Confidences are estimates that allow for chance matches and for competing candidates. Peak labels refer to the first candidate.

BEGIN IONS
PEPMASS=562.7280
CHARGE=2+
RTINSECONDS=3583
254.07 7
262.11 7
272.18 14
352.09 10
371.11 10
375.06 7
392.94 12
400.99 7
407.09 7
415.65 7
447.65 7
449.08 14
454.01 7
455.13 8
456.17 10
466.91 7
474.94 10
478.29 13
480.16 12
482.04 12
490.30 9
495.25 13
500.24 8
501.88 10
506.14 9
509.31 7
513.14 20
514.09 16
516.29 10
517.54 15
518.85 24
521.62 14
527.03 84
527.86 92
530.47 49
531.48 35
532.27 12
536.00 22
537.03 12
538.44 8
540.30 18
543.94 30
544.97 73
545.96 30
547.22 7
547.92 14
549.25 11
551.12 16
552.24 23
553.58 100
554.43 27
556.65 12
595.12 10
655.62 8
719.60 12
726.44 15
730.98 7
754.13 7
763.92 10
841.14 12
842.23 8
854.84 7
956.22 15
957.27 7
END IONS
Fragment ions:
262.11	y2
530.47	b5
553.58	prec-H2O 2+
726.44	y5
Potential peptides:
* APDDMWM(ox)SR | 0.60
* APDDM(ox)WMSR | 0.35
Measured neutral mass: 1123.441 Da

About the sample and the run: The sample under study is from Pieris rapae rapae. Recorded for this sample: health: wild-caught adult male. Digestion of the proteins employed trypsin. Note that the data were acquired on Orbitrap Fusion Lumos with CID fragmentation. Low-resolution MS/MS; allow 0.5 m/z on fragment masses.